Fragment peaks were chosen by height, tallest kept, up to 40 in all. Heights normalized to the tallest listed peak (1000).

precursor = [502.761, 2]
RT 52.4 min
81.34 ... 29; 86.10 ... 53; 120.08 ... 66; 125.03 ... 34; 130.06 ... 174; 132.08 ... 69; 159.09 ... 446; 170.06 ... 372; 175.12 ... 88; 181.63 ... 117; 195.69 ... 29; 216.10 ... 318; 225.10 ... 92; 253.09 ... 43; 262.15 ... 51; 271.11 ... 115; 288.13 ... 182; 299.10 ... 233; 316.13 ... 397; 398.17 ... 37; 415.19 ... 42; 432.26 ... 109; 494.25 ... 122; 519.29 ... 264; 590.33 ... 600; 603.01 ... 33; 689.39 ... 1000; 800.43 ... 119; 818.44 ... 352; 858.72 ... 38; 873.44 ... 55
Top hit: WEVASGLSR
Certainty: high, 99%
Alternatives: none in contention
Formula: C44H69N13O14
Bond coverage: 7 of 8
Residues whose order the peaks leave open: G6-L7
Assignments:
* 175.12 = y1 +R
* 262.15 = y2 +S
* 432.26 = y4 +GL
* 519.29 = y5 +S
* 590.33 = y6 +A
* 689.39 = y7 +V
* 818.44 = y8 +E
* 316.13 = b2 +WE
* 800.43 = y8-H2O
* 288.13 = a2
* 494.25 = precursor-NH3^2
* 86.10 = Imm-L/I
* 159.09 = Imm-W

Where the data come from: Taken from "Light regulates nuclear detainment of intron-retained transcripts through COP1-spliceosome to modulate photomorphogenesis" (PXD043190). The sample analysed here came from Arabidopsis thaliana. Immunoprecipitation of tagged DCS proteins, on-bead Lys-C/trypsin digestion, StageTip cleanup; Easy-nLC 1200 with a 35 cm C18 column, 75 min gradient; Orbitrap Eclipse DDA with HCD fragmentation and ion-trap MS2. The sample: genotype: DCS3 overexpression (HA tag); treatment: immunoprecipitation bait DCS3 (HA tag). Protease: trypsin. Fragmentation technique: HCD.